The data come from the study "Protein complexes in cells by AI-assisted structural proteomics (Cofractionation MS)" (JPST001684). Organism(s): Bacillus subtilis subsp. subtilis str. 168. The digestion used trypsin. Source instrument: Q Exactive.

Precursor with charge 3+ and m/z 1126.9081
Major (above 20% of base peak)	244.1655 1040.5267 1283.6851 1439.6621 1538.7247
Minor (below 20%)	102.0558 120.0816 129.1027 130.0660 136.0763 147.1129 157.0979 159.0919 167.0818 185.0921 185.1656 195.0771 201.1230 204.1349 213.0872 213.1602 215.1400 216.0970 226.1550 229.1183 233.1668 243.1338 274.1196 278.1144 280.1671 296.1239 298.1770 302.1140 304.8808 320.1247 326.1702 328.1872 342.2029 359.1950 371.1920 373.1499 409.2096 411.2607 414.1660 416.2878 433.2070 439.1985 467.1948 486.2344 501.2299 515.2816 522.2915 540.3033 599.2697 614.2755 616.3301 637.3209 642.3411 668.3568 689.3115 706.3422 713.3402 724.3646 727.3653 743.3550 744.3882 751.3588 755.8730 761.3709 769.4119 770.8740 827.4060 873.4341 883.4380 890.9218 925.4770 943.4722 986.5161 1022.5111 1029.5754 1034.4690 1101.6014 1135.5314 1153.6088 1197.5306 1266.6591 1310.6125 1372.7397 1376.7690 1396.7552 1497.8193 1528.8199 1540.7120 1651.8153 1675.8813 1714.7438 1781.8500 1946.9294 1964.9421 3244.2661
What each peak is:
mz,ion
147.1129,y1
244.1655,y2
359.1950,y3
515.2816,y5
616.3301,y6
744.3882,y7
873.4341,y8
986.5161,y9
1283.6851,y12
642.3411,y12^2+
1396.7552,y13
1497.8193,y14
302.1140,b2
373.1499,b3
486.2344,b4
751.3588,b6
1034.4690,b9
1197.5306,b10
599.2697,b10^2+
1310.6125,b11
1439.6621,b12
1538.7247,b13
1651.8153,b14
890.9218,b15^2+
129.1027,y1-H2O
226.1550,y2-H2O
727.3653,y7-NH3
1266.6591,y12-NH3
1964.9421,b17-H2O
274.1196,a2
157.0979,internal-GV
167.0818,internal-PS-H2O
185.0921,internal-PS
185.1656,internal-VL-CO
201.1230,internal-SL
213.0872,internal-DP
213.1602,internal-VL
215.1400,internal-TI
229.1183,internal-EV
243.1338,internal-LE
280.1671,internal-IPS-H2O
298.1770,internal-IPS
342.2029,internal-LEV
371.1920,internal-LEQ
411.2607,internal-IPSL
540.3033,internal-PSLLE
668.3568,internal-PSLLEQ
689.3115,internal-PADYLE
102.0558,imm E
136.0763,imm Y
159.0919,imm W
Best hit: DWALQHPADYLEVLETTIPSLLEQTGVDPK
ID confidence: very strong, 99%
Modified residues: none | Chemical formula: C153H236N36O50 | Neutral mass: 3377.702 Da